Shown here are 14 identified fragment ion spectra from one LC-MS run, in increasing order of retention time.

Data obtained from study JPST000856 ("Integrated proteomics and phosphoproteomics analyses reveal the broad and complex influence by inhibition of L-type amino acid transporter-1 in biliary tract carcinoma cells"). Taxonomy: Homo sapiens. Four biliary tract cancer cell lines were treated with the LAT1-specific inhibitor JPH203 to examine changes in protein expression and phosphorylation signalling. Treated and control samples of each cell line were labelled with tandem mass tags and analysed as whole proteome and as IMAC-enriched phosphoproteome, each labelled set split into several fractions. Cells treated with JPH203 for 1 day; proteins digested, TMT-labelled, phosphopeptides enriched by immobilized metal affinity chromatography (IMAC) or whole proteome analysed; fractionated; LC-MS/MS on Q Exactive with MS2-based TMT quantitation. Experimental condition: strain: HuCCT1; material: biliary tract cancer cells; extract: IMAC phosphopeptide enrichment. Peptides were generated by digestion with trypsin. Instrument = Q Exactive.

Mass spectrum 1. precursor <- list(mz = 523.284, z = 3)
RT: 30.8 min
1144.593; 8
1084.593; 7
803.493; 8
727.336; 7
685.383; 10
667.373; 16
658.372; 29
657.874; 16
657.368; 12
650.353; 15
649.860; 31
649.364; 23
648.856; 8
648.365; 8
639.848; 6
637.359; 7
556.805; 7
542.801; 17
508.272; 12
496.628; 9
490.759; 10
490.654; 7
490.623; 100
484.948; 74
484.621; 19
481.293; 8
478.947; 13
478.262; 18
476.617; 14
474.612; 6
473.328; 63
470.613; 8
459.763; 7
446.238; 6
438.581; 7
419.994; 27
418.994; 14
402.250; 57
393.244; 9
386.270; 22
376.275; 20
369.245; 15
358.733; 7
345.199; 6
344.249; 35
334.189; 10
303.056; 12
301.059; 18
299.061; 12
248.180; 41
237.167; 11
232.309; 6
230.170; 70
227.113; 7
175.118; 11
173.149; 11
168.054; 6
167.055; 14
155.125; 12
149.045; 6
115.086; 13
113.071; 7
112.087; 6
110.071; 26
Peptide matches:
- (+229.16)-RPS(+79.97)DSSRPK(+229.16) (0.98)
Molecular formula: C57[13C]8H113N18[15N]2O22P; Share of listed intensity explained: 38%
Interpreted peaks: {"376.275": "y1", "473.328": "y2", "237.167": "y2 2+", "358.733": "y4 2+", "803.493": "y5", "402.250": "y5 2+", "459.763": "y6 2+", "386.270": "b1", "393.244": "y5-H2O 2+", "1084.593": "y8-H3PO4", "542.801": "y8-H3PO4 2+", "667.373": "b4-H3PO4", "334.189": "b4-H3PO4 2+", "490.623": "precursor-H3PO4 3+", "112.087": "imm. R-NH3", "230.170": "intact tag"}

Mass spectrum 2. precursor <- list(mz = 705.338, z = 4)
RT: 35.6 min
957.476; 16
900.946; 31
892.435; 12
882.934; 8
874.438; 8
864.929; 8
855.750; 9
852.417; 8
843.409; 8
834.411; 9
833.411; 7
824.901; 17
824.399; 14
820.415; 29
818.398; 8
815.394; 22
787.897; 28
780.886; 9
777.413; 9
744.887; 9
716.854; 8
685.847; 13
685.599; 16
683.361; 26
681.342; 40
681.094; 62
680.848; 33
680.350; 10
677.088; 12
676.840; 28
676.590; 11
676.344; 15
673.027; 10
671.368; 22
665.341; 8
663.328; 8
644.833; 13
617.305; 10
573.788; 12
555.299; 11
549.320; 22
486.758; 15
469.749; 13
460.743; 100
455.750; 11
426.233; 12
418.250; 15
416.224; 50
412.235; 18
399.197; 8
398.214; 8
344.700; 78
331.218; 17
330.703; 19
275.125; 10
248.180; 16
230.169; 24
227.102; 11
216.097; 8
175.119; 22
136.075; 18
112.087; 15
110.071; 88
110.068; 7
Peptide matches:
- (+229.16)-TSNRYS(+79.97)PESQAQSVHHQRPGSR (0.99)
Molecular formula: C110[13C]4H182N40[15N]O41P; Share of listed intensity explained: 73%
Interpreted peaks: {"175.119": "y1", "416.224": "y4", "644.833": "y11 2+", "680.350": "y12 2+", "787.897": "y14 2+", "852.417": "y15 2+", "900.946": "y16 2+", "331.218": "b1", "418.250": "b2", "344.700": "b4 2+", "426.233": "b5 2+", "398.214": "y4-H2O", "399.197": "y4-NH3", "555.299": "y5-NH3", "683.361": "y6-NH3", "820.415": "y7-NH3", "957.476": "y8-NH3", "843.409": "y15-H2O 2+", "892.435": "y16-NH3 2+", "671.368": "b4-NH3", "460.743": "b6-H3PO4 2+", "573.788": "b8-H3PO4 2+", "617.305": "b9-H3PO4 2+", "681.342": "b10-H3PO4 2+", "716.854": "b11-H3PO4 2+", "780.886": "b12-H3PO4 2+", "824.399": "b13-H3PO4 2+", "680.848": "precursor-H3PO4 4+", "216.097": "SQ internal", "227.102": "PE internal", "275.125": "HH internal", "110.071": "imm. H", "112.087": "imm. R-NH3", "136.075": "imm. Y", "230.169": "intact tag", "681.094": "precursor-H3PO4 4+ isotope", "824.901": "b13-H3PO4 2+ isotope"}

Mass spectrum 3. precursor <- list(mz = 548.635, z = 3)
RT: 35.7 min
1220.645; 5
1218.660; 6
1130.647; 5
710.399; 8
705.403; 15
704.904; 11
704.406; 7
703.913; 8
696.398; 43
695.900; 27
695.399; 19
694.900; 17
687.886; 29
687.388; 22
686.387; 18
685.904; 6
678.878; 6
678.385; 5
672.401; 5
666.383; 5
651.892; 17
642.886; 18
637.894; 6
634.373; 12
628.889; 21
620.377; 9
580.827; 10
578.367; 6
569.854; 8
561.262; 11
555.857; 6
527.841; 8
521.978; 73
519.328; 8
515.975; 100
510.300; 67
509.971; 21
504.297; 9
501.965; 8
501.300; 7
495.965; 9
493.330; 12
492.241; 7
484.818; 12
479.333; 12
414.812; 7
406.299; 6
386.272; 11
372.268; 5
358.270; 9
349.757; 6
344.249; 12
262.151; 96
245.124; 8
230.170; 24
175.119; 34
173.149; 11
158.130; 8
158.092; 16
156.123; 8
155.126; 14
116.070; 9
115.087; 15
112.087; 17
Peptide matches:
- (+229.16)-RK(+229.16)LES(+79.97)TESR (0.99)
Molecular formula: C60[13C]8H121N18[15N]2O24P; Share of listed intensity explained: 37%
Interpreted peaks: {"175.119": "y1", "262.151": "y2", "492.241": "y4", "386.272": "b1", "372.268": "b2 2+", "493.330": "b4 2+", "158.092": "y1-NH3", "245.124": "y2-NH3", "561.262": "y5-H3PO4", "580.827": "y8-H3PO4 2+", "484.818": "b4-NH3 2+", "527.841": "b5-H3PO4 2+", "578.367": "b6-H3PO4 2+", "642.886": "b7-H3PO4 2+", "515.975": "precursor-H3PO4 3+", "112.087": "imm. R-NH3", "230.170": "intact tag"}

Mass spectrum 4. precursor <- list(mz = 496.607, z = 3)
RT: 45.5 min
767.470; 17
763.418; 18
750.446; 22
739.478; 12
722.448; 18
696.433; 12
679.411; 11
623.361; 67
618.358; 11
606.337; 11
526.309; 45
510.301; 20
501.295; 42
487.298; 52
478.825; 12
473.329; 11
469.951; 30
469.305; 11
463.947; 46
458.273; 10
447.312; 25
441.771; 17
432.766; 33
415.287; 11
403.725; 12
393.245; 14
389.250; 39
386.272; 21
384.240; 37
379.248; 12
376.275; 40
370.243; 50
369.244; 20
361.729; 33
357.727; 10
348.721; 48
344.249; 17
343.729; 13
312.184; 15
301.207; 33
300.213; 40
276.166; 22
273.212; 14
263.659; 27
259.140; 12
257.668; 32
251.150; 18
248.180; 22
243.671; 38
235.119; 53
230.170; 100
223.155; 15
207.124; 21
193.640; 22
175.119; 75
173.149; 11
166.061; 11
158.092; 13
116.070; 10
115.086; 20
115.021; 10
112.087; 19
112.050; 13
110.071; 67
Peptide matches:
- (+229.16)-RQLS(+79.97)APHITR (0.99)
Molecular formula: C58[13C]4H108N20[15N]O19P; Share of listed intensity explained: 57%
Interpreted peaks: {"175.119": "y1", "276.166": "y2", "389.250": "y3", "526.309": "y4", "263.659": "y4 2+", "623.361": "y5", "312.184": "y5 2+", "386.272": "b1", "193.640": "b1 2+", "257.668": "b2 2+", "158.092": "y1-NH3", "259.140": "y2-NH3", "606.337": "y5-NH3", "763.418": "y7-H3PO4", "696.433": "b4-H3PO4", "348.721": "b4-H3PO4 2+", "767.470": "b5-H3PO4", "384.240": "b5-H3PO4 2+", "432.766": "b6-H3PO4 2+", "501.295": "b7-H3PO4 2+", "463.947": "precursor-H3PO4 3+", "207.124": "PH-CO internal", "223.155": "HI-CO internal", "235.119": "PH internal", "251.150": "HI internal", "110.071": "imm. H", "112.087": "imm. R-NH3", "230.170": "intact tag"}

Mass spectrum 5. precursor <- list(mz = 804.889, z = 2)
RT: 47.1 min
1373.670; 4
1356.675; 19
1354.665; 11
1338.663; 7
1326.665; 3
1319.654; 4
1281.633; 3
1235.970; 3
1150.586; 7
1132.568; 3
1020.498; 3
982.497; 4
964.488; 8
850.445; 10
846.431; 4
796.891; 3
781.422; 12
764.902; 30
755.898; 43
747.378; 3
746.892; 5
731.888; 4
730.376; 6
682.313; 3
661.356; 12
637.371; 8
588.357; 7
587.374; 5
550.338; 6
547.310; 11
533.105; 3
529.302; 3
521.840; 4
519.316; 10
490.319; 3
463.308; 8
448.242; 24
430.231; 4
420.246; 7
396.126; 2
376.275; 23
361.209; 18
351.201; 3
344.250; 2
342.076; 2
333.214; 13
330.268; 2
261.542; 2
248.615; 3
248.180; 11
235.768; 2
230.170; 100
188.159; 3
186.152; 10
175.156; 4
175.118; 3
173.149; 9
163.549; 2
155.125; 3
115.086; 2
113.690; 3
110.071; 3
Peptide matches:
- (+229.16)-MSVNS(+79.97)GSSSSK(+229.16) (0.98)
Molecular formula: C56[13C]8H112N15[15N]2O26PS; Share of listed intensity explained: 61%
Interpreted peaks: {"376.275": "y1", "463.308": "y2", "550.338": "y3", "637.371": "y4", "781.422": "y6", "361.209": "b1", "448.242": "b2", "547.310": "b3", "661.356": "b4", "850.445": "y7-H3PO4", "964.488": "y8-H3PO4", "1150.586": "y10-H3PO4", "430.231": "b2-H2O", "529.302": "b3-H2O", "730.376": "b5-H3PO4", "333.214": "a1", "420.246": "a2", "519.316": "a3", "755.898": "precursor-H3PO4 2+", "230.170": "intact tag"}

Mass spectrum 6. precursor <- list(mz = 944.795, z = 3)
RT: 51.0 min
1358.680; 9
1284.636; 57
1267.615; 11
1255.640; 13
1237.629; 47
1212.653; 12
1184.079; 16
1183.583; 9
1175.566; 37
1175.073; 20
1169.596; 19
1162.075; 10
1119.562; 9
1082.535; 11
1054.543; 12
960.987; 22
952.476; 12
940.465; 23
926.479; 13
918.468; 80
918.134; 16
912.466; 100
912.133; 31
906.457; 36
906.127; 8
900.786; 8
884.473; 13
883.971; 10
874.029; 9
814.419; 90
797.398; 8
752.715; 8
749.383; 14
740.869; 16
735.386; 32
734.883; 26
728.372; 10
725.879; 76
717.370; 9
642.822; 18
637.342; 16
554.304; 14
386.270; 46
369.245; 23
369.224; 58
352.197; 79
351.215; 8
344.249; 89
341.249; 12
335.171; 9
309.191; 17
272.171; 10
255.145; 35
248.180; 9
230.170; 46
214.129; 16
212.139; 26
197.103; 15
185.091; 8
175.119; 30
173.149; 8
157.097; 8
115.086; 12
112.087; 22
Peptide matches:
- (+229.16)-RPSGTGTGPEDGRPSLGS(+79.97)PYGQPPR (0.99)
Molecular formula: C114[13C]4H188N36[15N]O42P; Share of listed intensity explained: 57%
Interpreted peaks: {"175.119": "y1", "272.171": "y2", "369.224": "y3", "554.304": "y5", "717.370": "y6", "814.419": "y7", "386.270": "b1", "1284.636": "b11", "642.822": "b11 2+", "749.383": "b13 2+", "926.479": "b17 2+", "255.145": "y2-NH3", "351.215": "y3-H2O", "352.197": "y3-NH3", "797.398": "y7-NH3", "940.465": "y9-H3PO4", "1237.629": "y12-H3PO4", "725.879": "y14-H3PO4 2+", "1175.073": "y24-H3PO4 2+", "1267.615": "b11-NH3", "740.869": "b13-NH3 2+", "960.987": "b18-H3PO4 2+", "1119.562": "b21-H3PO4 2+", "1183.583": "b22-H3PO4 2+", "912.133": "precursor-H3PO4 3+", "157.097": "PS-CO internal", "185.091": "PS internal", "214.129": "GR internal", "112.087": "imm. R-NH3", "230.170": "intact tag", "1175.566": "y24-H3PO4 2+ isotope", "1184.079": "b22-H3PO4 2+ isotope"}

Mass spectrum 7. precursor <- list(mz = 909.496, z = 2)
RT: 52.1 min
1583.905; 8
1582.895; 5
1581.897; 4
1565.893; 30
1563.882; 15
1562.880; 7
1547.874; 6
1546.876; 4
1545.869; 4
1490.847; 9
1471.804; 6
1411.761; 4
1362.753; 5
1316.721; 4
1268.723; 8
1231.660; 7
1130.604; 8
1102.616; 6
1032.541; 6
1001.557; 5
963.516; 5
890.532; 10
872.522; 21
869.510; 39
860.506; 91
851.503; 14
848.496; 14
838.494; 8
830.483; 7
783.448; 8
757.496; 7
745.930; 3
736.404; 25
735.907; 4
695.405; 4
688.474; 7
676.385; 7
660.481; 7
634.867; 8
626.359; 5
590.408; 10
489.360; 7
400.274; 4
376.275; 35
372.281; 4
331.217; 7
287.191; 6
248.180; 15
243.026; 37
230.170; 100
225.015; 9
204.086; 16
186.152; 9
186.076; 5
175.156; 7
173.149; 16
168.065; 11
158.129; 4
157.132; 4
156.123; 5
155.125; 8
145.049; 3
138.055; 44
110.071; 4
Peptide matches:
- (+229.16)-TK(+229.16)S(+79.97)DEETLK(+229.16) (0.99)
Molecular formula: C67[13C]12H136N14[15N]3O28P; Share of listed intensity explained: 43%
Interpreted peaks: {"376.275": "y1", "489.360": "y2", "590.408": "y3", "848.496": "y5", "963.516": "y6", "331.217": "b1", "688.474": "b2", "830.483": "y5-H2O", "1032.541": "y7-H3PO4", "695.405": "y8-H3PO4 2+", "757.496": "b3-H3PO4", "872.522": "b4-H3PO4", "1001.557": "b5-H3PO4", "1130.604": "b6-H3PO4", "1231.660": "b7-H3PO4", "660.481": "a2", "860.506": "precursor-H3PO4 2+", "230.170": "intact tag"}

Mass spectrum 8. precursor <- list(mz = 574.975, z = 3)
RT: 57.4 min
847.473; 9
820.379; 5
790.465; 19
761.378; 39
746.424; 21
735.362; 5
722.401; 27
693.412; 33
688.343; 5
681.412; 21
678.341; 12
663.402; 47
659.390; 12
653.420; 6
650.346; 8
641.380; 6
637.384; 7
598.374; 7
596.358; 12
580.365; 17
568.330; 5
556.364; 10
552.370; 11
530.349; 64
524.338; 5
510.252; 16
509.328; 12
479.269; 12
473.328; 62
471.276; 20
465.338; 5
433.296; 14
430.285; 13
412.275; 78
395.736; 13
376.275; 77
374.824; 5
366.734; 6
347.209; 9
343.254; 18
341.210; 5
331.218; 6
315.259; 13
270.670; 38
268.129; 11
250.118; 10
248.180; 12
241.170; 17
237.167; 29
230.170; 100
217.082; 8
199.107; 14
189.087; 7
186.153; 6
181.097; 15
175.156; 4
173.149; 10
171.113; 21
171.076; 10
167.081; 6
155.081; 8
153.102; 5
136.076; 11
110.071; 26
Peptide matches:
- (+229.16)-LS(+79.97)PATPTSEGPK(+229.16) (0.99)
Molecular formula: C67[13C]8H126N15[15N]2O26P; Share of listed intensity explained: 60%
Interpreted peaks: {"376.275": "y1", "473.328": "y2", "237.167": "y2 2+", "530.349": "y3", "659.390": "y4", "746.424": "y5", "847.473": "y6", "343.254": "b1", "510.252": "b2", "678.341": "b4", "641.380": "y4-H2O", "412.275": "b2-H3PO4", "509.328": "b3-H3PO4", "580.365": "b4-H3PO4", "681.412": "b5-H3PO4", "761.378": "b5-H2O", "315.259": "a1", "650.346": "a4", "155.081": "GP internal", "171.076": "TS-H2O internal", "171.113": "TP-CO internal", "181.097": "TP-H2O internal", "189.087": "TS internal", "199.107": "TP internal", "217.082": "SE internal", "230.170": "intact tag"}

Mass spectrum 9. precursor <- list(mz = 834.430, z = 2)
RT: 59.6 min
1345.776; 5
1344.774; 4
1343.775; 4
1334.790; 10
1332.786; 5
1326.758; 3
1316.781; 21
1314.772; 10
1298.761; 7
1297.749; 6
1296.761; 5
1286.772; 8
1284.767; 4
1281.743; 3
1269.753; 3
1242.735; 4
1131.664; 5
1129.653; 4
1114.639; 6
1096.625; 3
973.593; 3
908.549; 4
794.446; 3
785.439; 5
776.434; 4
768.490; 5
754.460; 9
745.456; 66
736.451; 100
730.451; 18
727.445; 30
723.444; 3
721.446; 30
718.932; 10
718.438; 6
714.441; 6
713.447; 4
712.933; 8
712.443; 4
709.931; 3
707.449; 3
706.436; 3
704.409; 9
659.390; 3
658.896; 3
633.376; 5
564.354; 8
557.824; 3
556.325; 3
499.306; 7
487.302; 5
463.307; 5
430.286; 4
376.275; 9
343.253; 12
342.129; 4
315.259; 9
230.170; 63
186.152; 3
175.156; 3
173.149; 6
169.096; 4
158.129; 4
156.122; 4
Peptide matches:
- (+229.16)-LSS(+79.97)LRAS(+79.97)TSK(+229.16) (0.85)
Molecular formula: C59[13C]8H122N16[15N]2O26P2; Share of listed intensity explained: 24%
Interpreted peaks: {"376.275": "y1", "463.307": "y2", "564.354": "y3", "343.253": "b1", "430.286": "b2", "633.376": "y4-H3PO4", "704.409": "y5-H3PO4", "973.593": "y7-H3PO4", "487.302": "y7-H3PO4 2+", "499.306": "b3-H3PO4", "768.490": "b5-H3PO4", "315.259": "a1", "785.439": "precursor-H3PO4 2+", "230.170": "intact tag"}

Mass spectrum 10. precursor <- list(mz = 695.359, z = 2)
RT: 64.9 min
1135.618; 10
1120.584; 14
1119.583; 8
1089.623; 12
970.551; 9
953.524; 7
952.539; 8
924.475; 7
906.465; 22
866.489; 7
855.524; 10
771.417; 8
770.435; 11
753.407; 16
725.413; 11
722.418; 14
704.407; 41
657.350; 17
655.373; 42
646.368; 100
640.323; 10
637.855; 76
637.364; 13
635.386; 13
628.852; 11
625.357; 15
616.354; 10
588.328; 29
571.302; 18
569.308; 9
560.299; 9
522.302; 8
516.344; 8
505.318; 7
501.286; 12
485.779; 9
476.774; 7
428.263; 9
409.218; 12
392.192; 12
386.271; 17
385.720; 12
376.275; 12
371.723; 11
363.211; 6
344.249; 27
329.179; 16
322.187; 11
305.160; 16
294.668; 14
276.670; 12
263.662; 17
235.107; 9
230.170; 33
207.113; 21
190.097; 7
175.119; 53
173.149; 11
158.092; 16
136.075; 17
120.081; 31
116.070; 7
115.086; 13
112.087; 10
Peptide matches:
- (+229.16)-RSDS(+79.97)LLSFR (0.99)
Molecular formula: C54[13C]4H98N16[15N]O20P; Share of listed intensity explained: 51%
Interpreted peaks: {"175.119": "y1", "322.187": "y2", "409.218": "y3", "522.302": "y4", "635.386": "y5", "386.271": "b1", "588.328": "b3", "158.092": "y1-NH3", "305.160": "y2-NH3", "392.192": "y3-NH3", "704.407": "y6-H3PO4", "906.465": "y8-H3PO4", "571.302": "b3-NH3", "657.350": "b4-H3PO4", "329.179": "b4-H3PO4 2+", "770.435": "b5-H3PO4", "385.720": "b5-H3PO4 2+", "970.551": "b7-H3PO4", "485.779": "b7-H3PO4 2+", "646.368": "precursor-H3PO4 2+", "207.113": "SF-CO internal", "235.107": "SF internal", "112.087": "imm. R-NH3", "120.081": "imm. F", "230.170": "intact tag"}

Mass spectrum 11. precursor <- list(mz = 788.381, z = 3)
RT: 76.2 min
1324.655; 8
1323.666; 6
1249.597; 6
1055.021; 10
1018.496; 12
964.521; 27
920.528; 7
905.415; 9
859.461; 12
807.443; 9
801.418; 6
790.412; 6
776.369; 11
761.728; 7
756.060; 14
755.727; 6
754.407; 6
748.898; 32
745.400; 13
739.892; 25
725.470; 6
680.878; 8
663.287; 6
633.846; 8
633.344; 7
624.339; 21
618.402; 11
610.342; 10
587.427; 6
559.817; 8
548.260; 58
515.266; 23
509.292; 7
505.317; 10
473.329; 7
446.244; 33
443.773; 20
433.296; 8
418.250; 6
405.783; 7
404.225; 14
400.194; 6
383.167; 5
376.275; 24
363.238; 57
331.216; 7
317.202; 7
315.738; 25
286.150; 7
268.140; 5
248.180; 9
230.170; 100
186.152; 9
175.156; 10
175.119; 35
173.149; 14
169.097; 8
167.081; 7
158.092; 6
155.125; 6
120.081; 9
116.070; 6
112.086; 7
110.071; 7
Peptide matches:
- (+229.16)-TDK(+229.16)T(+79.97)MTELEIDMNQR (0.98)
Molecular formula: C89[13C]8H166N23[15N]2O36PS2; Share of listed intensity explained: 47%
Interpreted peaks: {"175.119": "y1", "548.260": "y4", "663.287": "y5", "776.369": "y6", "905.415": "y7", "1018.496": "y8", "331.216": "b1", "446.244": "b2", "158.092": "y1-NH3", "286.150": "y2-NH3", "400.194": "y3-NH3", "443.773": "b4-H3PO4 2+", "509.292": "b5-H3PO4 2+", "559.817": "b6-H3PO4 2+", "624.339": "b7-H3PO4 2+", "680.878": "b8-H3PO4 2+", "745.400": "b9-H3PO4 2+", "859.461": "b11-H3PO4 2+", "418.250": "a2", "755.727": "precursor-H3PO4 3+", "112.086": "imm. R-NH3", "230.170": "intact tag", "756.060": "precursor-H3PO4 3+ isotope"}

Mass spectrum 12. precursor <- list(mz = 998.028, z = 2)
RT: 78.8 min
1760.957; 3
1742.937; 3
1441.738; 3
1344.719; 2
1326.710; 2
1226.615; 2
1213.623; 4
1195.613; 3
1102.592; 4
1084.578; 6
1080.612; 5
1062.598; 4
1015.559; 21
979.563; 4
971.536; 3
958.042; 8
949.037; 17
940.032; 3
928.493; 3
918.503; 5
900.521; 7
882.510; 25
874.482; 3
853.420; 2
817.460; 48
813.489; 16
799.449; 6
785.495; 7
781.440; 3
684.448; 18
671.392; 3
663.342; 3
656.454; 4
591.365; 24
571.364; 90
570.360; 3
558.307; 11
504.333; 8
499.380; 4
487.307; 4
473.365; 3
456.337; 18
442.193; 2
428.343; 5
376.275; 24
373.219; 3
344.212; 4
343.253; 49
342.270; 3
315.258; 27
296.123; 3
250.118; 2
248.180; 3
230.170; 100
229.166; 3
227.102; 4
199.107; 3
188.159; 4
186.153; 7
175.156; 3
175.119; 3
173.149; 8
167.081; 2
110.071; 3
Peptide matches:
- (+229.16)-LIDLES(+79.97)PTPESQK(+229.16) (0.98)
Molecular formula: C79[13C]8H146N17[15N]2O31P; Share of listed intensity explained: 81%
Interpreted peaks: {"376.275": "y1", "504.333": "y2", "591.365": "y3", "817.460": "y5", "918.503": "y6", "1015.559": "y7", "343.253": "b1", "456.337": "b2", "571.364": "b3", "684.448": "b4", "813.489": "b5", "487.307": "y2-NH3", "799.449": "y5-H2O", "1084.578": "y8-H3PO4", "1213.623": "y9-H3PO4", "1326.710": "y10-H3PO4", "1441.738": "y11-H3PO4", "882.510": "b6-H3PO4", "979.563": "b7-H3PO4", "1080.612": "b8-H3PO4", "315.258": "a1", "428.343": "a2", "656.454": "a4", "785.495": "a5", "949.037": "precursor-H3PO4 2+", "199.107": "PT internal", "227.102": "PE internal", "442.193": "PESQ internal", "230.170": "intact tag"}

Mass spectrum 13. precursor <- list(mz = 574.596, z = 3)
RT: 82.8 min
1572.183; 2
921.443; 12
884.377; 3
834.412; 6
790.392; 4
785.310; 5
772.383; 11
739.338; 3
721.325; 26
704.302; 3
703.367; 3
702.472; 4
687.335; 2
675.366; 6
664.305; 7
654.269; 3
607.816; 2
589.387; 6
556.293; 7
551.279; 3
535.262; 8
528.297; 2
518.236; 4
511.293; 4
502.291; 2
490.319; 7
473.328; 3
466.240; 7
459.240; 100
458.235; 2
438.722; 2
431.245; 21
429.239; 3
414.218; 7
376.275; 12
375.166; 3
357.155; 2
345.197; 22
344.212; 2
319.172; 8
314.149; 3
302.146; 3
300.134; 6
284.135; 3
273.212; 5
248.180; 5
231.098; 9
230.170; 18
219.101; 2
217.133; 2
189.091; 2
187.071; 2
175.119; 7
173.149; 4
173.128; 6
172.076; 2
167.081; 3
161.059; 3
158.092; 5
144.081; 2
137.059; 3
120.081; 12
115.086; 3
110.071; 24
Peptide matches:
- (+229.16)-DNPFSLGES(+79.97)FGSR (0.99)
Molecular formula: C69[13C]4H110N18[15N]O27P; Share of listed intensity explained: 62%
Interpreted peaks: {"175.119": "y1", "319.172": "y3", "466.240": "y4", "345.197": "b1", "459.240": "b2", "556.293": "b3", "703.367": "b4", "790.392": "b5", "158.092": "y1-NH3", "302.146": "y3-NH3", "535.262": "y5-H3PO4", "664.305": "y6-H3PO4", "721.325": "y7-H3PO4", "834.412": "y8-H3PO4", "921.443": "y9-H3PO4", "772.383": "b5-H2O", "431.245": "a2", "528.297": "a3", "675.366": "a4", "187.071": "GE internal", "120.081": "imm. F", "230.170": "intact tag"}

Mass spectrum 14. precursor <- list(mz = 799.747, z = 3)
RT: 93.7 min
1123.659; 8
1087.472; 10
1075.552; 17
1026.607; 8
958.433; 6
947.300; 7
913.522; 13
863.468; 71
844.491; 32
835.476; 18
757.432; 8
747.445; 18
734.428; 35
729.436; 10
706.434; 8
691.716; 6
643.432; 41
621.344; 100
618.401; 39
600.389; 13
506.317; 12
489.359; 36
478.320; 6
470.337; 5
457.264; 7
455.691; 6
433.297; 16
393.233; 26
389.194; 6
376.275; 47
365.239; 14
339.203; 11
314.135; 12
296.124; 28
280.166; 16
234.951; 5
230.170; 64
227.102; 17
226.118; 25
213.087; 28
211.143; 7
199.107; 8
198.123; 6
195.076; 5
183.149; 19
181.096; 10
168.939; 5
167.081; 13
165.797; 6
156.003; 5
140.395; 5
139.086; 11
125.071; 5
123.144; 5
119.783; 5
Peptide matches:
- (+229.16)-YIDLEPDTPLS(+79.97)PEELK(+229.16) (0.98)
Molecular formula: C100[13C]8H172N19[15N]2O37P; Share of listed intensity explained: 75%
Interpreted peaks: {"376.275": "y1", "489.359": "y2", "618.401": "y3", "747.445": "y4", "844.491": "y5", "393.233": "b1", "506.317": "b2", "621.344": "b3", "734.428": "b4", "863.468": "b5", "1075.552": "b7", "600.389": "y3-H2O", "729.436": "y4-H2O", "913.522": "y6-H3PO4", "457.264": "y6-H3PO4 2+", "1026.607": "y7-H3PO4", "1123.659": "y8-H3PO4", "365.239": "a1", "478.320": "a2", "706.434": "a4", "835.476": "a5", "181.096": "TP-H2O internal", "183.149": "PL-CO internal", "199.107": "TP internal", "211.143": "PL internal", "213.087": "PD internal", "227.102": "EP internal", "296.124": "PDT-H2O internal", "314.135": "PDT internal", "230.170": "intact tag"}